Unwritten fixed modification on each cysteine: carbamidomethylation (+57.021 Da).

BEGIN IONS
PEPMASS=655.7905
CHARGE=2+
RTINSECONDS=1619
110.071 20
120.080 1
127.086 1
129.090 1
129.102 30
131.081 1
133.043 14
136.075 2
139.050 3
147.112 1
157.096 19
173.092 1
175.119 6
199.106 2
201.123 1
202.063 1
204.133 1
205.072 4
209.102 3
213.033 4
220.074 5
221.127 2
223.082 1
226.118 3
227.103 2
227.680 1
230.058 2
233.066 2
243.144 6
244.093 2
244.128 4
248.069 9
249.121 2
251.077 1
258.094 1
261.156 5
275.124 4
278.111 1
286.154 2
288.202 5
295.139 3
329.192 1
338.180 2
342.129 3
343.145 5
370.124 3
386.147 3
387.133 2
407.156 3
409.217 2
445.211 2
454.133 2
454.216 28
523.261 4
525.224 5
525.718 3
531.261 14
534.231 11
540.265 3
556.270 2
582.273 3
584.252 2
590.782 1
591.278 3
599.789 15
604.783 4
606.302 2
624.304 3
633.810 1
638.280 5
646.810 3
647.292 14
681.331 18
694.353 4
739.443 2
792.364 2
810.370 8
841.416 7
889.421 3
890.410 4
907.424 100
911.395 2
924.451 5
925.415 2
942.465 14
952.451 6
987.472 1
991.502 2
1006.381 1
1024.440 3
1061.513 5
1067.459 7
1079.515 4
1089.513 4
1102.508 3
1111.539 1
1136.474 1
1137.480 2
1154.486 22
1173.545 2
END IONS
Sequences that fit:
* (+43.01)-ISCPEGTNAYR (prob. 85%)
* something unlisted (prob. 15%)
Modified residues: carbamylation on the N-terminus | Chemical formula: C53H83N17O20S | Calculated monoisotopic mass: 1309.5721 Da | Precursor mass error: -4.3 ppm | Backbone bonds with an ion: 10 of 10 | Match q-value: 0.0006 | Observed mass: 1309.566 Da | Residues whose order the peaks leave open: none
Fragment assignments: a1 (129.10) | imm. C(cam) (133.04) | imm. Y (136.08) | b1 (157.10) | y1 (175.12) | internal PE-CO (199.11) | internal SC-CO (220.07) | b2-H2O (226.12) | internal PE (227.10) | internal SC-H2O (230.06) | b2 (244.13) | internal SC (248.07) | y2 (338.18) | b3-H2O (386.15) | internal CPE (387.13) | y3 (409.22) | y8-H2O++ (445.21) | y8++ (454.22) | y4 (523.26) | y9-H2O++ (525.22) | y9-NH3++ (525.72) | y9++ (534.23) | y5-H2O (606.30) | y5 (624.30) | y6 (681.33) | y7-H2O (792.36) | y7 (810.37) | y8-H2O (889.42) | y8 (907.42) | y9 (1067.46) | b10 (1136.47) | b10 isotope (1137.48) | y10 (1154.49)

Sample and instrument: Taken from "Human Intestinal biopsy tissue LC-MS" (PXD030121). Material from Homo sapiens was analysed. Recorded for this sample: material: colon biopsy tissue; clinical group: severe ulcerative colitis; treatment: none (no infliximab history). Enzyme used for proteolysis: trypsin. These are HCD spectra acquired on Orbitrap Exploris 480.